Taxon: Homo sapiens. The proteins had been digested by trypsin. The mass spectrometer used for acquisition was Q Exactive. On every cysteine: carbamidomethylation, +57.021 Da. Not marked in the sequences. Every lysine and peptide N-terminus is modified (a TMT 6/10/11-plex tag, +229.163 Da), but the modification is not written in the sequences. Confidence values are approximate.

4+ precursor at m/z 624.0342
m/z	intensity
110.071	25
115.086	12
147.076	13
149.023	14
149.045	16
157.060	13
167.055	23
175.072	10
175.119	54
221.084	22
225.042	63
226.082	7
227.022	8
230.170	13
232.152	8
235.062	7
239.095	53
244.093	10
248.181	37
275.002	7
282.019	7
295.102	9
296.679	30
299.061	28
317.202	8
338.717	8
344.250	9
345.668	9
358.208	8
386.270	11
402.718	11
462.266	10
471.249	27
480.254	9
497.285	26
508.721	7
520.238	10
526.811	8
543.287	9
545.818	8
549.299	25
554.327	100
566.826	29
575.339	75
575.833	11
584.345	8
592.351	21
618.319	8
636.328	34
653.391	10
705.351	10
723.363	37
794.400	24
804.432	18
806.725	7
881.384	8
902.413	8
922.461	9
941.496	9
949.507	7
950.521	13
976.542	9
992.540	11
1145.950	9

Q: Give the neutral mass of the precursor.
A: Take the m/z, subtract 1.00728, multiply what remains by 4, and you get 2492.108 Da.

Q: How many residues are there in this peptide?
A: A total of 21 residues.

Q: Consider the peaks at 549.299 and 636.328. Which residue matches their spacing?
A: Between the peaks lies a gap of 87.029, matching serine (S), for which the residue mass is 87.032.

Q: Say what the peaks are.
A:
110.07 Imm-H
175.12 y1
230.17 intact tag
296.68 b3-H3PO4++
345.67 b3++
358.21 y3-NH3
386.27 b1
402.72 b5-H3PO4++
462.27 y4
471.25 b6-H3PO4++
520.24 b6++
549.30 y5
592.35 b3-H3PO4
618.32 y6-H2O
636.33 y6
705.35 y7-H2O
723.36 y7
794.40 y8
804.43 b5-H3PO4
902.41 b5
922.46 y9
941.50 b6-H3PO4

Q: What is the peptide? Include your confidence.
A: RHS[Phospho]PDHPGM[Oxidation]GSSQASSSSSLR (prob. 0.98)

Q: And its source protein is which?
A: Mediator of RNA polymerase II transcription subunit 19 (MED19, A0JLT2), residues 224 to 244.

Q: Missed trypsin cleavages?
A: n = 1; after R1.

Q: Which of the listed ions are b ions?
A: b1, b3, b5 and b6.

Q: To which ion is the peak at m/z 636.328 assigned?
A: m/z: 636.328 | Ion: y6 | Description: the last 6 residues (SSSSLR), charge 1+